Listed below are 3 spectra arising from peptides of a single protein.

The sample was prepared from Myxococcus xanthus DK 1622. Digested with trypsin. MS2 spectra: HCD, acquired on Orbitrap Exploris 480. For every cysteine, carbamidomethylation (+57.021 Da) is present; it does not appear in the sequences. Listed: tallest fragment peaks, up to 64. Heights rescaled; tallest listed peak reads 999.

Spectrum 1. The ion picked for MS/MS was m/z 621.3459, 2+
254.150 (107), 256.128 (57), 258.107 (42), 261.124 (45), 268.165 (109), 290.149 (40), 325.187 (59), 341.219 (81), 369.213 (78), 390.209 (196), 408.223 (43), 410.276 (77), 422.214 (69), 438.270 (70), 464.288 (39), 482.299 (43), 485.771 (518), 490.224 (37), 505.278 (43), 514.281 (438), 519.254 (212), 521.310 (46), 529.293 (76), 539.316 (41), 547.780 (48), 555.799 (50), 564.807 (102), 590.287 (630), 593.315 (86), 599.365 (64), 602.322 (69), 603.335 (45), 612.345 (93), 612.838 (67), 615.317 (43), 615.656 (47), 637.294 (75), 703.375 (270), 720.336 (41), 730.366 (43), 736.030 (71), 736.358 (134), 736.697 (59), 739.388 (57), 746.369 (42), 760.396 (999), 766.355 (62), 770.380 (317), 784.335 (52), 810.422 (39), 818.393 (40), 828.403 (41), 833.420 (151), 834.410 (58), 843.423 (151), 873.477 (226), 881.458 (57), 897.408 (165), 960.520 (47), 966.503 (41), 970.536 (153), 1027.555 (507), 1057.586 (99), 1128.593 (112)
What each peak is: 390.209 (y4), 519.254 (y5 +E), 590.287 (y6 +A), 703.375 (y7 +L), 760.396 (y8 +G), 873.477 (y9 +L), 970.536 (y10 +P), 485.771 (y10^2), 1027.555 (y11 +G), 514.281 (y11^2), 1128.593 (y12 +T), 564.807 (y12^2), 369.213 (b4), 482.299 (b5 +L), 539.316 (b6 +G), 505.278 (y11-H2O^2), 555.799 (y12-H2O^2), 254.150 (b3-H2O), 464.288 (b5-H2O), 521.310 (b6-H2O), 341.219 (a4), 612.345 (precursor-H2O^2), 612.838 (precursor-NH3^2), 256.128 (internal TGP), 258.107 (internal AEG), 268.165 (internal GPL), 325.187 (internal GPLG)
Putative peptide: LTGPLGLAEGGTR
Probability correct: 0.99
Looks chimeric with: AAIRDENPVLM(ox)FEGER (3+, m/z 621.64): 490.224 (y4), 637.294 (y5), 770.380 (b7), 784.335 (y6), 966.503 (b9)

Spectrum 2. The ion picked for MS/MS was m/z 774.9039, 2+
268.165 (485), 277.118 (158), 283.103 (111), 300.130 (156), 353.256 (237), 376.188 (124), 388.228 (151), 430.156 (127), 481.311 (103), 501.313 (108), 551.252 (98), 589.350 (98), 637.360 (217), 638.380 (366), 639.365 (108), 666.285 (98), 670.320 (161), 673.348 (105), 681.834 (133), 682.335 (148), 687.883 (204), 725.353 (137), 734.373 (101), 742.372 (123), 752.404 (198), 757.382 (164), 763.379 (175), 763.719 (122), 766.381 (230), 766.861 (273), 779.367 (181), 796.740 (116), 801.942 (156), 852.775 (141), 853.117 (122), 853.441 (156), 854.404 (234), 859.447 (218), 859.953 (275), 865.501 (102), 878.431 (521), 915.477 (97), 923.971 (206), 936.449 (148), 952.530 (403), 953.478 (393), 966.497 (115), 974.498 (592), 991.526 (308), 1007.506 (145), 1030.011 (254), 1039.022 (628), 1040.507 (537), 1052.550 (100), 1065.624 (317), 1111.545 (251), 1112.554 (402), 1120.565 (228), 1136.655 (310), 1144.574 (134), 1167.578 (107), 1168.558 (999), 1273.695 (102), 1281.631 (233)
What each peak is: 725.353 (y6), 854.404 (y7 +E), 953.478 (y8 +V), 1040.507 (y9 +S), 1111.545 (y10 +A), 1168.558 (y11 +G), 1281.631 (y12 +L), 268.165 (b3 +GPL), 936.449 (y8-NH3), 766.381 (precursor-NH3^2)
Putative peptide: GPLLGASVESQFTSR
Probability correct: 0.99

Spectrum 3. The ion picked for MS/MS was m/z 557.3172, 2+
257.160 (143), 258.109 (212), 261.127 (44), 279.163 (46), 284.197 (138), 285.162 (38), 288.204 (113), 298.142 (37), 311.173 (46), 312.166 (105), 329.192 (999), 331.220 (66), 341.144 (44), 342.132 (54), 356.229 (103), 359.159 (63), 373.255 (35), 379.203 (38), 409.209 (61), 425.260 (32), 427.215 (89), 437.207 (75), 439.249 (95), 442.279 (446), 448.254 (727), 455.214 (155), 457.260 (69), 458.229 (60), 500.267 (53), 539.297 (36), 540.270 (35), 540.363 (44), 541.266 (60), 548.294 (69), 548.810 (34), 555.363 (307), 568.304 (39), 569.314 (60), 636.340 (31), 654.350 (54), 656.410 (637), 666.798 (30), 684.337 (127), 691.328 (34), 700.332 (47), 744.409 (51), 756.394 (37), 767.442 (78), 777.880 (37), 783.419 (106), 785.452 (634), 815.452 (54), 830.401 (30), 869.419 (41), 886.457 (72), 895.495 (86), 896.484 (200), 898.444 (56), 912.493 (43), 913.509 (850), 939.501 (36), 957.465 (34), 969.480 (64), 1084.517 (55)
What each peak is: 329.192 (y3 +PGR), 442.279 (y4 +L), 555.363 (y5 +L), 656.410 (y6 +T), 913.509 (y8 +QE), 457.260 (y8^2), 458.229 (b4), 785.452 (b7 +TLL), 939.501 (b9 +PG), 312.166 (y3-NH3), 895.495 (y8-H2O), 896.484 (y8-NH3), 448.254 (y8-H2O^2), 311.173 (b3-H2O), 541.266 (b5-H2O), 654.350 (b6-H2O), 767.442 (b7-H2O), 548.810 (precursor-NH3^2), 258.109 (internal QE), 341.144 (internal QET-H2O), 359.159 (internal QET)
Putative peptide: TVQETLLPGR
Probability correct: 0.99

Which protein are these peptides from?
HAMP domain protein (MXAN_4562, Q1D3P3).

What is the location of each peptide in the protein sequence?
LTGPLGLAEGGTR (45-57), TVQETLLPGR (352-361), GPLLGASVESQFTSR (497-511).

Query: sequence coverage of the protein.
Of 591 residues, they cover 38 (6%).